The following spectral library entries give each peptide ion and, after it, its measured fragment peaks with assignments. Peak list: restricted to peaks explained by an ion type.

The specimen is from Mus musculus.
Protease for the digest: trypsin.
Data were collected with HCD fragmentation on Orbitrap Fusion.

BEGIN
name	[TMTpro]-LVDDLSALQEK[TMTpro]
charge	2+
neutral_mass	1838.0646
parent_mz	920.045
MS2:
mz 102.055 abund 16 = imm(E);
mz 305.216 abund 46 = whole tag;
mz 390.305 abund 34 = a1;
mz 418.300 abund 65 = b1;
mz 451.322 abund 100 = y1;
mz 517.369 abund 20 = b2;
mz 580.365 abund 22 = y2;
mz 632.394 abund 30 = b3;
mz 747.422 abund 36 = b4;
mz 860.505 abund 26 = b5;
mz 892.543 abund 22 = y5;
mz 979.579 abund 34 = y6;
mz 1000.566 abund 24 = b7-H2O;
mz 1018.579 abund 20 = b7;
mz 1131.663 abund 16 = b8;
mz 1207.689 abund 17 = y8;
mz 1208.682 abund 18 = y8+i
END
Assignment confidence: very high

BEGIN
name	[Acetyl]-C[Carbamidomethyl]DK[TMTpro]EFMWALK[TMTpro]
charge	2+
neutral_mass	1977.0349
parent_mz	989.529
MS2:
mz 120.082 abund 23 = imm(F);
mz 305.216 abund 40 = whole tag;
mz 451.322 abund 100 = y1;
mz 564.403 abund 29 = y2;
mz 635.442 abund 24 = y3;
mz 750.379 abund 38 = b3;
mz 879.420 abund 37 = b4;
mz 1026.495 abund 28 = b5;
mz 1157.533 abund 98 = b6;
mz 1414.640 abund 31 = b8
END
Assignment confidence: very high